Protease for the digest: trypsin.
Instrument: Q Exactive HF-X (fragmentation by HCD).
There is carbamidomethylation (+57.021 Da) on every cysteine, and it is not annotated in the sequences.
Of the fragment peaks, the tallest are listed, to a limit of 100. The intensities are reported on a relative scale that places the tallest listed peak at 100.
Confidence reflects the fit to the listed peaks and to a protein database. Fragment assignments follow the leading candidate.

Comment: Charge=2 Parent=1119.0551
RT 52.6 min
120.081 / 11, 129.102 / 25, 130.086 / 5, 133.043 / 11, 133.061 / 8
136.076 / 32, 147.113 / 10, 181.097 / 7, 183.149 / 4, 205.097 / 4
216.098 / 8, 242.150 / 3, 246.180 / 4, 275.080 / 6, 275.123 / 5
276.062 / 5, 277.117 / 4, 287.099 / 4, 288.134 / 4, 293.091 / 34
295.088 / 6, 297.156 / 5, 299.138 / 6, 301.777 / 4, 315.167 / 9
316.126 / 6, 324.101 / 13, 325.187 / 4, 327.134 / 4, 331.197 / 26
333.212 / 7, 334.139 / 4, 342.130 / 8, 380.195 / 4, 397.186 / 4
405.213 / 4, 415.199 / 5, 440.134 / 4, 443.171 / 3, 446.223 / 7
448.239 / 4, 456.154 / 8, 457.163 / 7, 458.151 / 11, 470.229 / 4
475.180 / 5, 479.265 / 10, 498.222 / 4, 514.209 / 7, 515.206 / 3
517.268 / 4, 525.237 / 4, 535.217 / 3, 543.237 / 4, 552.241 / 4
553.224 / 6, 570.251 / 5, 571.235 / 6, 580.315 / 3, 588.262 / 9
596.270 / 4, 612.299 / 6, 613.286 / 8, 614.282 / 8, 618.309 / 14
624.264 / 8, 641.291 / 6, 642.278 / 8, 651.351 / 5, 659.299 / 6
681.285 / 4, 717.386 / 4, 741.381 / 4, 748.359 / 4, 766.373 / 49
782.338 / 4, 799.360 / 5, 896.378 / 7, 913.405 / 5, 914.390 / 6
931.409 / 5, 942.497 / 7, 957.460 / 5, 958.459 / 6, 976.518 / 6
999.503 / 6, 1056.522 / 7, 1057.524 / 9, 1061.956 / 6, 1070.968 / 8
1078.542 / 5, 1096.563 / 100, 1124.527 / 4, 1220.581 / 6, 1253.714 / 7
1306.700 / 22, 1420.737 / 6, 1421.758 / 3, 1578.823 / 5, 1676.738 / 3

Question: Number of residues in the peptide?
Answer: It has 23 residues.

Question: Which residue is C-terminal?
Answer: Lysine (K).

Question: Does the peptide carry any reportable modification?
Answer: Modifications to report: none.

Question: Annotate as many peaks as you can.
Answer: y1 +K at 147.113, y3 +PS at 331.197, y4 +D at 446.223, y5 +A at 517.268, y6 +T at 618.309, y7 +V at 717.386, y9 +PQ at 942.497, y10 +G at 999.503, y11 +P at 1096.563, y13 +PI at 1306.700, y14 +N at 1420.737, y16 +GT at 1578.823, b5 at 475.180, b6 +L at 588.262, b7 +A at 659.299, b10 +GTN at 931.409, y1-H2O at 129.102, y1-NH3 at 130.086, y11-H2O at 1078.542, b5-H2O at 457.163, b5-NH3 at 458.151, b6-H2O at 570.251, b6-NH3 at 571.235, b7-H2O at 641.291, b7-NH3 at 642.278, b9-H2O at 799.360, b10-H2O at 913.405, b10-NH3 at 914.390, b12-NH3 at 1124.527, b13-H2O at 1220.581, internal LAG at 242.150, internal DGN at 287.099, internal NPI at 325.187, internal PGPQ at 380.195, internal PQVTAD at 612.299

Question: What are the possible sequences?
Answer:
* TSDGNLAGTNPIPGPQVTADPSK | 0.99